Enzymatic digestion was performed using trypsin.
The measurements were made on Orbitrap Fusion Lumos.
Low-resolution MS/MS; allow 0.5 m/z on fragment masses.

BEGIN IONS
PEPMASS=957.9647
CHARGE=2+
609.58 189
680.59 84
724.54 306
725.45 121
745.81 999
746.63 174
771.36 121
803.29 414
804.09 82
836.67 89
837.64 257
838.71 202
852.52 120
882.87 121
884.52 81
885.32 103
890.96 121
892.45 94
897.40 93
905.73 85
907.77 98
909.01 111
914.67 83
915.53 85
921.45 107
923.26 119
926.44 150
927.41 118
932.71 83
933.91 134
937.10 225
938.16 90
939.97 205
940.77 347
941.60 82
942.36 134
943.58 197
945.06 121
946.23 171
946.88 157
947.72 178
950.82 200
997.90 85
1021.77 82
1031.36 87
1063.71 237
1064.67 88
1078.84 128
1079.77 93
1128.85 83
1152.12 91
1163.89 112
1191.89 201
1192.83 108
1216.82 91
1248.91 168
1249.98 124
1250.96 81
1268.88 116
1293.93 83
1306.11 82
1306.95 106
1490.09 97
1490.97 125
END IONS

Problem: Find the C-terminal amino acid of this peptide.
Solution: Arginine, R.

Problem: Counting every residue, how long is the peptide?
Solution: Residues: 17.

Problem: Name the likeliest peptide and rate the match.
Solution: FYDPSGGQILLDGYDVR
Estimated confidence: 0.99

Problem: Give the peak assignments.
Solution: y5 at 609.58, y6 or b7 at 724.54, y14(2+) at 745.81, y15(2+) at 803.29, y7 at 837.64, b8 at 852.52, y8-H2O at 932.71, b9-H2O at 947.72, y8 at 950.82, y9 at 1063.71, y9+i at 1064.67, b10 at 1078.84, b10+i at 1079.77, y10 at 1191.89, y10+i at 1192.83, y11 at 1248.91, y11+i at 1249.98, b12 at 1306.95, y14 at 1490.09

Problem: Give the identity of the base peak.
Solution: The identity of the m/z 745.81 peak is y14(2+): the last 14 residues (PSGGQILLDGYDVR), charge 2+.

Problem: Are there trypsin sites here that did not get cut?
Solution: No, none.

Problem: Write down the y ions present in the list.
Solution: y5, y7, y8, y9, y10, y11, y14 and y15.

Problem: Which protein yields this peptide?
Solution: ATP-binding cassette transporter (PGP4E-1, D8S3C1), residues 416 to 432 (other genes whose proteins hold it: 1).